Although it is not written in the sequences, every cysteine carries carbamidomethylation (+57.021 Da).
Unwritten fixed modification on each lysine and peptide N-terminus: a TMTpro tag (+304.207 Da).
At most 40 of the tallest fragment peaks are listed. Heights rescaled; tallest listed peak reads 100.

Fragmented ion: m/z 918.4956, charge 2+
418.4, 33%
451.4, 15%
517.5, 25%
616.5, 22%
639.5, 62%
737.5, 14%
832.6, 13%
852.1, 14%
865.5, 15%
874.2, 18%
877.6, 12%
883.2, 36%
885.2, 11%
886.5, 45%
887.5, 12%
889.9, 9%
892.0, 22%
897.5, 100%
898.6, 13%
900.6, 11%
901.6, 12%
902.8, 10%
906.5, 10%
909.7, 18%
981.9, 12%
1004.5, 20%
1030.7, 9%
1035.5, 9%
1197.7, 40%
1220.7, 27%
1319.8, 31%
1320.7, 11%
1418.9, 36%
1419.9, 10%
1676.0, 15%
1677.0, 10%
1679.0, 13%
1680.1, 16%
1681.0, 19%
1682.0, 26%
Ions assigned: 639.5 = y5 | 1004.5 = y8 +SYD | 1220.7 = y10 +SE | 1319.8 = y11 +V | 1418.9 = y12 +V | 418.4 = b1 +L | 517.5 = b2 +V | 616.5 = b3 +V | 832.6 = b5 +SE | 1197.7 = b8 +SYD | 737.5 = y6-NH3 | 901.6 = b6-H2O | 909.7 = precursor-H2O^2+ | 1320.7 = y11 isotope | 1419.9 = y12 isotope
Peptide: LVVSESYDTYISR - strong
Mods: only the fixed ones
Chemical formula: C76[13C]7H131N17[15N]2O27
Cleavages seen: 5 of 12
Protein match: Ubiquitin-associated and SH3 domain-containing protein B (UBASH3B, Q8TF42)
Location: 540-552
Organism: Homo sapiens
Residues the ladder does not order: S4-E5, S6-D8, T9-R13

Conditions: The sample material stems from Homo sapiens. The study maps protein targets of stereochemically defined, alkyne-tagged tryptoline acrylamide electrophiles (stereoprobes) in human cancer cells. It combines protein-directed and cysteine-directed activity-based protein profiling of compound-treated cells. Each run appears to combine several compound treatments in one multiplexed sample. Sample conditions: strain: Ramos; material: cells. Enzyme: trypsin. Fragmentation technique: CID. Fragment masses are of low resolution, good to about 0.5 m/z.